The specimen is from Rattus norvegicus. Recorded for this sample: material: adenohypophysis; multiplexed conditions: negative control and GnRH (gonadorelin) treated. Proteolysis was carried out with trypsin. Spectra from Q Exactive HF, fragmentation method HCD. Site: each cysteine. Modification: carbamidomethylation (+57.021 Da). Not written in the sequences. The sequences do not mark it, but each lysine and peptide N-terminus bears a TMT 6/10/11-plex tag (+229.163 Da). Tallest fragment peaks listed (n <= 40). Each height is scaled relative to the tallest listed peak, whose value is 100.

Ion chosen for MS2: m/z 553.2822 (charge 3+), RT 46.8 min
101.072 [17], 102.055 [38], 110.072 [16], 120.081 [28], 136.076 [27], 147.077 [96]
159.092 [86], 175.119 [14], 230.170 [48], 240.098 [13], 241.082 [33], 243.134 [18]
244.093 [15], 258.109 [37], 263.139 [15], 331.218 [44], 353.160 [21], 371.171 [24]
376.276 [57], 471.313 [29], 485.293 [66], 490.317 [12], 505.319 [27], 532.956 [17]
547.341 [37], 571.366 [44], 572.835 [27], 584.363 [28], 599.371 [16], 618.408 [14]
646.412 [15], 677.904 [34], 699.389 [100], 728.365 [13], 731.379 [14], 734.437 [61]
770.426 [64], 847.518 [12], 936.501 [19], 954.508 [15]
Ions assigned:
- imm(Q), 101.072
- imm(E), 102.055
- y1+, 147.077
- imm(W), 159.092
- intact tag, 230.170
- int. LE, 243.134
- y2-H2O+, 258.109
- b1+, 331.218
- int. PSW-H2O, 353.160
- int. PSW, 371.171
- b3+, 485.293
- b4+, 584.363
- b5+, 699.389
- b6+, 770.426
- b8-H2O+, 936.501
- b8+, 954.508
Likeliest peptide: TPGVDAPSWLEEQ
Confidence in the match: 0.99
Mods: only the fixed ones
Molecular formula: C71[13C]4H113N16[15N]O25
Calculated mass: 1656.8198 Da
Precursor error: +3.0 ppm
Matched intensity: 55%
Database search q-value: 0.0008
Protein's organism: Rattus norvegicus
Precursor neutral mass: 1656.825 Da
Order not fixed by the main ion series: P2-G3, P7-S8, W9-E12